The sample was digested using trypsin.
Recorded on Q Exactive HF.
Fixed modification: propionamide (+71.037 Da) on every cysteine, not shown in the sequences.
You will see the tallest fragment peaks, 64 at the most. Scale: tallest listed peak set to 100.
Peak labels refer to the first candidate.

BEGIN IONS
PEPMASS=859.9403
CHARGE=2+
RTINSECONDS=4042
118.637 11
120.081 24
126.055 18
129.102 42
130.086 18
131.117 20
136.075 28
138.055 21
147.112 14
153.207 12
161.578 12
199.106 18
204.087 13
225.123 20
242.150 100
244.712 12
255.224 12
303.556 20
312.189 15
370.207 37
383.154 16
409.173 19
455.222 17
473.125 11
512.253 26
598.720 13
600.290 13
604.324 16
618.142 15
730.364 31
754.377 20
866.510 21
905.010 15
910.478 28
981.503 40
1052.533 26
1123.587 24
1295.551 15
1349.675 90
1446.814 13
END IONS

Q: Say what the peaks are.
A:
ion	m/z
y1 +K	147.11
y4 +YAM	512.25
y6 +LE	754.38
y8 +GV	910.48
y9 +A	981.50
y10 +A	1052.53
y11 +A	1123.59
y13 +PE	1349.68
b2 +LQ	242.15
b3 +Q	370.21
y1-18	129.10
y1-17	130.09
y14-18^2	730.36
b2-17	225.12
immonium Y	136.08

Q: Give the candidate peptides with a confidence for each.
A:
1. LQQPEAAAGVLEYAMK (99%)

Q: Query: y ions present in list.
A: y1, y4, y6, y8, y9, y10, y11 and y13.

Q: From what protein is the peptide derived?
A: Serine/threonine-protein kinase mTOR (MTOR, A0A3Q1MEZ6), residues 1433 to 1448.